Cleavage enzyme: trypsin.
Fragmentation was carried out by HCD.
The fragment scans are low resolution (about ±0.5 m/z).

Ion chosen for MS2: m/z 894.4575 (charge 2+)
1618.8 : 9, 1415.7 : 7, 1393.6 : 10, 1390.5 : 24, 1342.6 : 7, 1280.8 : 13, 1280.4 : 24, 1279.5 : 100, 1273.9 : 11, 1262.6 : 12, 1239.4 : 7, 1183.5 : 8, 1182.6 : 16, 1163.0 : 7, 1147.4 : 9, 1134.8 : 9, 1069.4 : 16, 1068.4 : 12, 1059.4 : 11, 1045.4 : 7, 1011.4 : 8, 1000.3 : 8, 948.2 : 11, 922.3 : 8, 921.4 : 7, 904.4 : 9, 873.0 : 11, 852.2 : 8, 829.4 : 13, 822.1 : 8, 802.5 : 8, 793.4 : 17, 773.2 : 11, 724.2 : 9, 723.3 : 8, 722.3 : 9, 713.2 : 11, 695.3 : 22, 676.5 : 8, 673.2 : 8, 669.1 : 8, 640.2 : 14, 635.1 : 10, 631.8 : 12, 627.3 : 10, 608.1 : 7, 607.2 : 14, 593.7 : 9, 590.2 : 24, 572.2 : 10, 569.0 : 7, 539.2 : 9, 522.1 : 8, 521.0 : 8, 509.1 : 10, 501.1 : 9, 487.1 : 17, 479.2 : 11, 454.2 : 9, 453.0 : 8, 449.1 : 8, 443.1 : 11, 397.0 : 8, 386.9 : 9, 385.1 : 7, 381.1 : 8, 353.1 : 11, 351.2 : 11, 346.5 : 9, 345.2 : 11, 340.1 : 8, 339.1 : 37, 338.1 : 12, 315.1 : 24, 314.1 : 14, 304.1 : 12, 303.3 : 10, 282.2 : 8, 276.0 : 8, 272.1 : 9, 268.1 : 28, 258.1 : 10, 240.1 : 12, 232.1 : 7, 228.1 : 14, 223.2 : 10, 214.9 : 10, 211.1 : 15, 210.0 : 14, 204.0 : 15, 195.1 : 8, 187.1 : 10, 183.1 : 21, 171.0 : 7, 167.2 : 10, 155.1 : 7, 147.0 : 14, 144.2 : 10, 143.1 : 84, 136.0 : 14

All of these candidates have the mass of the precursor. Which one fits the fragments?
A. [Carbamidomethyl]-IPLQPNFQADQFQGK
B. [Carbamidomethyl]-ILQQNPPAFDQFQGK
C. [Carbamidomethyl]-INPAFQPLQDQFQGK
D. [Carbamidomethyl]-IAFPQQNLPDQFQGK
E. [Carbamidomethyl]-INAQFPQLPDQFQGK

It's A: [Carbamidomethyl]-IPLQPNFQADQFQGK. Matching b and y ions: 16 for A, 7 for B, 7 for C, 6 for D and 7 for E.

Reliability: probable, 85%
Interpreted peaks:
143.1: a1
147.0: y1
171.0: b1
187.1: y2-NH3
204.0: y2
240.1: a2
268.1: b2
314.1: y3-H2O
315.1: y3-NH3
353.1: a3
381.1: b3
479.2: y4
509.1: b4
590.2: y5-NH3
607.2: y5
608.1: y5 M+1
640.2: y11++
722.3: y6
793.4: y7
904.4: y8-NH3
921.4: y8
1068.4: y9
1182.6: y10
1183.5: y10 M+1
1262.6: y11-NH3
1279.5: y11
1280.4: y11 M+1